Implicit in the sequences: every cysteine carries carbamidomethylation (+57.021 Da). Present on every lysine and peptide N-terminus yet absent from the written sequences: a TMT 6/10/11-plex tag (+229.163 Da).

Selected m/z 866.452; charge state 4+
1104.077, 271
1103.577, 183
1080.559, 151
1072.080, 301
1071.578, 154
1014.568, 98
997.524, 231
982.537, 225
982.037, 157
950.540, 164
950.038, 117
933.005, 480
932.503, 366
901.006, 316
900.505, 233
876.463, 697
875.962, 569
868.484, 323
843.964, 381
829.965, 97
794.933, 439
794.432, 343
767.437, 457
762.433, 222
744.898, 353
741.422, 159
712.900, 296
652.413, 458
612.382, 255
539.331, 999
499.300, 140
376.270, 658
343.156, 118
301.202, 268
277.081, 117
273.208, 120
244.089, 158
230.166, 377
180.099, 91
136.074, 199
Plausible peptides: {"APTIEQM(ox)KDVYIVQDLM(ox)ETDLYK": "secure, 99%"}
Modifications: oxidation on M7 and oxidation on M17
Theoretical neutral mass: 3461.8282 Da
Matched intensity: 79%
Precursor neutral mass: 3461.779 Da
Order not shown by the fragments: P2-T3, Q6-D9, Q14-D15, L16-M17
Annotation: y2 = 539.331, b11 2+ isotope = 876.463, y1 = 376.270, b11 2+ = 875.962, b12 2+ isotope = 933.005, y3 = 652.413, y4 = 767.437, b10 2+ isotope = 794.933, whole tag = 230.166, b12 2+ = 932.503, b9 2+ = 744.898, b10 2+ = 794.432, y5 = 868.484, b15 2+ isotope = 1104.077, b1 = 301.202, b4 = 612.382, y6 = 997.524, b13 2+ isotope = 982.537, imm(Y) = 136.074, b15 2+ = 1103.577, b5 = 741.422, int QD = 244.089, b13 2+ = 982.037, y7-CH4SO = 1080.559, b3 = 499.300, a1 = 273.208, int VQD = 343.156, int M(ox)E = 277.081

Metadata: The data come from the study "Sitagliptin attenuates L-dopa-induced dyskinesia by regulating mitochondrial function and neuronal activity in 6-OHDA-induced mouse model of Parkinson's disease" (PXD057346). The biological material was derived from Mus musculus. Sample conditions: run type: fraction series; material: striatum; mixed conditions: vehicle + L-dopa and sitagliptin + L-dopa; fraction: fraction 01. Cleavage enzyme: trypsin. Mass spectrometer Orbitrap Exploris 240, fragmentation HCD.